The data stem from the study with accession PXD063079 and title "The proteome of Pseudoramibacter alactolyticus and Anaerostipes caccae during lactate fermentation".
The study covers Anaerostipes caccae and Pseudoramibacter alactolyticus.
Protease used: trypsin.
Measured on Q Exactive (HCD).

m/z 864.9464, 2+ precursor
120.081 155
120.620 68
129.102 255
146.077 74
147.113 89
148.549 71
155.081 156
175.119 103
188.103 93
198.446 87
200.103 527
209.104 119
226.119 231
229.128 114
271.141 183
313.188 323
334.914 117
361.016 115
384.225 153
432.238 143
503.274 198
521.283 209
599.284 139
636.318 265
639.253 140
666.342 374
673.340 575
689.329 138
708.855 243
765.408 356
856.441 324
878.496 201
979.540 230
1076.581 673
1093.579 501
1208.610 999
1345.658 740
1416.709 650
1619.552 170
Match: GAALAHDNTLVYAWAR - high, 99%
Theoretical neutral mass: 1727.8744 Da
Mass error: +2.3 ppm
Intensity explained: 71%
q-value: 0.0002
Protein match: ABC transporter, substrate-binding protein, family 3 (ANACAC_02902, B0MHE0)
Observed mass: 1727.878 Da
Residues whose order the peaks leave open: G1-A3, W14-A15
Peak assignments: {"y1": 175.12, "b3": 200.10, "int AH": 209.10, "y2-NH3": 229.13, "b4": 313.19, "b5": 384.23, "y3": 432.24, "y4": 503.27, "b6": 521.28, "b7": 636.32, "y5": 666.34, "y11²⁺": 673.34, "y12²⁺": 708.86, "y6": 765.41, "precursor-NH3²⁺": 856.44, "y7": 878.50, "y8": 979.54, "y9": 1093.58, "y10": 1208.61, "y11": 1345.66, "y12": 1416.71}